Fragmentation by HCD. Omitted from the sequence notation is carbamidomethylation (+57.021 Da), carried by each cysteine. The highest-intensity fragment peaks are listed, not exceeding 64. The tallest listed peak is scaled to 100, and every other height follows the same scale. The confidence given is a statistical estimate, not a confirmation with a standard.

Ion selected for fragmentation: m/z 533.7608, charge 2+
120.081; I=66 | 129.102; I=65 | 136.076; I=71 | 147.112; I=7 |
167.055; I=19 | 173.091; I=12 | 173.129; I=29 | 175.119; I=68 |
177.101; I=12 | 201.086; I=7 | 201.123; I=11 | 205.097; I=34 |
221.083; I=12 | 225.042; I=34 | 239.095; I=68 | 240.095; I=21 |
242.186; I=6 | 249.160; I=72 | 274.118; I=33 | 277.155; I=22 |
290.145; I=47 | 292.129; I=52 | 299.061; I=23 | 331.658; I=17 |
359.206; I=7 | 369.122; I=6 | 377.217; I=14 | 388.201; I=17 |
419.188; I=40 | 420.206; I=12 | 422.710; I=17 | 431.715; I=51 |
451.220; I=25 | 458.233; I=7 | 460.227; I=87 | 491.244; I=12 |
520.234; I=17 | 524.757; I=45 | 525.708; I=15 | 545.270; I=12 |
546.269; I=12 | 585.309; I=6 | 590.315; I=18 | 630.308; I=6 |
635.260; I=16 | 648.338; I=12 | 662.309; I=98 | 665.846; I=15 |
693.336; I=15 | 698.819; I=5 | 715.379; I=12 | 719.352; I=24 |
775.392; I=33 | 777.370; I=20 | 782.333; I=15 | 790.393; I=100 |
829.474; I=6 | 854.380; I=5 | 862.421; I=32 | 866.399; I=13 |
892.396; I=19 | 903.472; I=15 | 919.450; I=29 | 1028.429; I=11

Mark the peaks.
immonium F: 120.081
int SL-CO: 173.129
y1: 175.119
a2: 177.101
int SL: 201.123
b2: 205.097
int LK: 242.186
b3-H2O: 274.118
y2: 290.145
b3: 292.129
y5 2+: 331.658
y6 2+: 388.201
y3: 419.188
y7-H2O 2+: 422.710
y7 2+: 431.715
y8-H2O 2+: 451.220
y8 2+: 460.227
precursor-H2O 2+: 524.757
b6: 648.338
y5: 662.309
y6: 775.392
b7: 777.370
y7: 862.421
b8: 892.396
y8: 919.450

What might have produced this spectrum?
FGSLKDEDR - 99%

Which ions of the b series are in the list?
b2, b3, b6, b7 and b8.

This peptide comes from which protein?
NADH dehydrogenase [ubiquinone] flavoprotein 1, mitochondrial (NDUFV1, P49821), residues 32 to 40.

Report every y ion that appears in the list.
y1, y2, y3, y5, y6, y7 and y8.

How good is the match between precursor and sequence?
The error is -1.9 ppm relative to the theoretical m/z of 533.7618.